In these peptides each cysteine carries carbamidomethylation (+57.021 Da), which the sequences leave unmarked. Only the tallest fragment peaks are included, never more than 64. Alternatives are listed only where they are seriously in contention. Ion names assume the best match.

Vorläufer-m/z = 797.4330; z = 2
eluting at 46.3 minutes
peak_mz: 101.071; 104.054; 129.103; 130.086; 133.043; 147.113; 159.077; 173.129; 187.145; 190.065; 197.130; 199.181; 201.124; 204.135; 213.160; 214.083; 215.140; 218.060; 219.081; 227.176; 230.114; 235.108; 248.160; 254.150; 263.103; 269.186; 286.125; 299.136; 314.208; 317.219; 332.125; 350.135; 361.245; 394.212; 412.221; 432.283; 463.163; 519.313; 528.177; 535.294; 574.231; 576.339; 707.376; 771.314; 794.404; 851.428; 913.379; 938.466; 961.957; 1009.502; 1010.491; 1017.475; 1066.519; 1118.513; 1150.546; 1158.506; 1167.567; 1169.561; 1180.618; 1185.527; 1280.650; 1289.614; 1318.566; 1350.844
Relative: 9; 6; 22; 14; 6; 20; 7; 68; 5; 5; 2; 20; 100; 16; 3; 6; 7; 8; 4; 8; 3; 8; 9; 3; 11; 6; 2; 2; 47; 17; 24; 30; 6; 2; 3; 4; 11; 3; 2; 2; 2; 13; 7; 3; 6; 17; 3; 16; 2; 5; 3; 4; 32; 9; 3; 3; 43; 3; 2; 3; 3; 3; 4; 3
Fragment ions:
- 147.113: y1 +K
- 361.245: y3 +TL
- 432.283: y4 +A
- 519.313: y5 +S
- 576.339: y6 +G
- 707.376: y7 +M
- 794.404: y8 +S
- 851.428: y9 +G
- 938.466: y10 +S
- 1009.502: y11 +A
- 1066.519: y12 +G
- 1167.567: y13 +T
- 1280.650: y14 +I
- 201.124: b2 +TV
- 314.208: b3 +L
- 129.103: y1-H2O
- 130.086: y1-NH3
- 1150.546: y13-NH3
- 173.129: a2
- 159.077: internal TG
- 187.145: internal IT-CO
- 197.130: internal IT-H2O
- 199.181: internal LI-CO
- 213.160: internal VL
- 215.140: internal IT
- 219.081: internal SM
- 227.176: internal LI
- 230.114: internal TGA
- 104.054: imm(M)
Suggested sequence: TVLITGASGSMGSATLK
ID confidence: 99%
Close rivals: none
Modified residues: none; Chemical formula: C67H120N18O24S; Theoretical neutral mass: 1592.8444 Da; Error: +4.4 ppm; Share of listed intensity explained: 68%; Bond coverage: 14 of 16; From protein: Uncharacterized protein (TPHV1_20145, A0A0B7GT21); Protein positions: 4-20; Neutral mass: 1592.851 Da; Order not shown by the fragments: T1-V2, T15-L16

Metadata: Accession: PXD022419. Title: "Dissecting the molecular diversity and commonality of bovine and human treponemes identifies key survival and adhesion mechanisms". Conditions of this sample: material: cell pellet. Proteolysis was carried out with trypsin. The instrument used was Q Exactive.